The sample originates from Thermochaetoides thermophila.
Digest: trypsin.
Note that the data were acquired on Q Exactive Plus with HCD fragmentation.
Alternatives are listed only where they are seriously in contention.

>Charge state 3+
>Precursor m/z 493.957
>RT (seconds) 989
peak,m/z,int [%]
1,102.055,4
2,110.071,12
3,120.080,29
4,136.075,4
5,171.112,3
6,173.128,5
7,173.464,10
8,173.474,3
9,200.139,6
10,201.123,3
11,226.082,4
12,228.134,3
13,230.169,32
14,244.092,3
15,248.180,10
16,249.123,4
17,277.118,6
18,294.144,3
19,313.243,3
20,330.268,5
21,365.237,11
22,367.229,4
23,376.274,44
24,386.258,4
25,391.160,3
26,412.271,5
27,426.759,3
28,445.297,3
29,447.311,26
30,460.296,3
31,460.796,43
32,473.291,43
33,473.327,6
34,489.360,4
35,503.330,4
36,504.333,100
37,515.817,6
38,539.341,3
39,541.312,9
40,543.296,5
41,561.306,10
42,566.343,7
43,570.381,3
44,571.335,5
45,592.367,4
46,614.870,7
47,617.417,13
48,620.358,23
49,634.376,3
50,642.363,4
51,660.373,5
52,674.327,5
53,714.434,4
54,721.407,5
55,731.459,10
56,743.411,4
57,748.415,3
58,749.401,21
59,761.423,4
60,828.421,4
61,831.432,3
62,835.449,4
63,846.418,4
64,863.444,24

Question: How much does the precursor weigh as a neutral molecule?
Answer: 1478.849 Da, which is the difference m/z − 1.00728 multiplied by 3.

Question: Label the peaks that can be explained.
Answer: y1 +K(tmt) at 376.27; y2 +A at 447.31; y3 +G at 504.33; y4 +L at 617.42; y5 +N at 731.46; b2 +DK(tmt) at 473.29; b3 +F at 620.36; b4 +E at 749.40; b5 +N at 863.44; y5-NH3 at 714.43; b5-NH3 at 846.42; a2 at 445.30; a3 at 592.37; a4 at 721.41; a5 at 835.45; int LG at 171.11; int NL-CO at 200.14; int EN-H2O at 226.08; int NL at 228.13; int EN at 244.09; int FE-CO at 249.12; int FE at 277.12; int FEN at 391.16; int K(tmt)FE at 634.38; int K(tmt)FEN at 748.42; immonium E at 102.06; immonium F at 120.08; whole tag at 230.17

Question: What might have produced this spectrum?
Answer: {"DK(tmt)FENLGAK(tmt)": "99%"}

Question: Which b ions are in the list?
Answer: b2, b3, b4 and b5.

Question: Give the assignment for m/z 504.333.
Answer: The signal at m/z 504.333 is annotated y3: the last 3 residues (GAK), charge 1+.